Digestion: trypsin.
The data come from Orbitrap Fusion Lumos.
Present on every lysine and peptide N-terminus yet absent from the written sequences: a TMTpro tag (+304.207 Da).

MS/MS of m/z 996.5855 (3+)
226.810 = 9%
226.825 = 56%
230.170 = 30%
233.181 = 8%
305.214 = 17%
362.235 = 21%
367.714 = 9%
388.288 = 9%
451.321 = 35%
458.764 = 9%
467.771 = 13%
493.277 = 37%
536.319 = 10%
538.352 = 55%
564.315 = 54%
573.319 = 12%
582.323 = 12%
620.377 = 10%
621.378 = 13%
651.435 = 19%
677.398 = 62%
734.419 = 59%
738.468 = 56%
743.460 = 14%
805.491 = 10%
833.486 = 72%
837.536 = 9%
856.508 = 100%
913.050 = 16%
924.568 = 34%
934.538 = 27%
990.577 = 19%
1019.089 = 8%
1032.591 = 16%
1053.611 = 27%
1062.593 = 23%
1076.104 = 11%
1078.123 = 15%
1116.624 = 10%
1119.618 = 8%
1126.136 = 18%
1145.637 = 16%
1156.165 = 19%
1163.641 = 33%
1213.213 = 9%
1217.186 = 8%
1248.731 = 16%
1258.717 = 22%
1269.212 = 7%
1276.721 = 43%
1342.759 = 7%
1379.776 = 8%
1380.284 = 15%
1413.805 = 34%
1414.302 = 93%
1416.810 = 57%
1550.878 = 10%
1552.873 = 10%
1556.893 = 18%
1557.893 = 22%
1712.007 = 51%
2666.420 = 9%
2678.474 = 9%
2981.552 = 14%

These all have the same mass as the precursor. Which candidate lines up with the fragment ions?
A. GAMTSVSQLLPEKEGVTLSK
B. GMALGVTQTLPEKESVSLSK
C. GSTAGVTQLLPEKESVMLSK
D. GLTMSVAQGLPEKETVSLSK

GMALGVTQTLPEKESVSLSK, candidate B.

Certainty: strong, 90%
Fragment annotation: cleaved tag at 305.214; b(1) at 362.235; y(1) at 451.321; b(2) at 493.277; a(3) at 536.319; y(2) at 538.352; b(3) at 564.315; y(3) at 651.435; b(4) at 677.398; b(5) at 734.419; y(4) at 738.468; y(8)^2 at 743.460; a(6) at 805.491; b(6) at 833.486; y(5) at 837.536; y(10)^2 at 856.508; y(11)^2 at 913.050; y(6) at 924.568; b(7) at 934.538; p-H2O^3 at 990.577; y(13)-NH3^2 at 1019.089; b(14)^2 at 1032.591; y(7) at 1053.611; b(8) at 1062.593; b(15)^2 at 1076.104; y(14)^2 at 1078.123; b(16)-H2O^2 at 1116.624; b(9)-H2O at 1145.637; y(16)^2 at 1156.165; b(9) at 1163.641; b(18)-NH3^2 at 1217.186; a(10) at 1248.731; b(10)-H2O at 1258.717; b(19)^2 at 1269.212; b(10) at 1276.721; y(10) at 1712.007